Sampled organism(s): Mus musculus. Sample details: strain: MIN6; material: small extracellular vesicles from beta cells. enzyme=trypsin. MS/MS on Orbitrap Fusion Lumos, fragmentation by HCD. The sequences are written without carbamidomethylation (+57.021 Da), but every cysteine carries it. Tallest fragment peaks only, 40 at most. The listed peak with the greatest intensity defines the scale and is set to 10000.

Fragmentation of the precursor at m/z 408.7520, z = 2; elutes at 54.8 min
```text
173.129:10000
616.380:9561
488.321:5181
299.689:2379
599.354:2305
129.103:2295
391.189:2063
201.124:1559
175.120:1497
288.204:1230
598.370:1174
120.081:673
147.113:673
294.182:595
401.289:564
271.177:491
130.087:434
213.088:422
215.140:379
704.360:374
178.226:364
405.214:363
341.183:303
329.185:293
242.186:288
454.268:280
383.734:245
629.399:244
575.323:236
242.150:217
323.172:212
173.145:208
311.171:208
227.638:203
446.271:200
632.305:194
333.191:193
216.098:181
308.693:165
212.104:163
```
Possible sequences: {"SLQSILR": "almost certain"}
Mods: none | Intensity explained: 76% | Bonds covered: 5 of 6 | Protein match: Neuroendocrine convertase 2 (Pcsk2, P21661) | Neutral mass: 815.489 Da | Residues whose order the peaks leave open: S1-L2
Fragment matches:
a2: 173.129
y1: 175.120
b2: 201.124
int QS: 216.098
int LQ: 242.150
y2-NH3: 271.177
y2: 288.204
y5-H2O²⁺: 299.689
y5²⁺: 308.693
b3-H2O: 311.171
b3: 329.185
y3: 401.289
y4: 488.321
y5-H2O: 598.370
y5-NH3: 599.354
y5: 616.380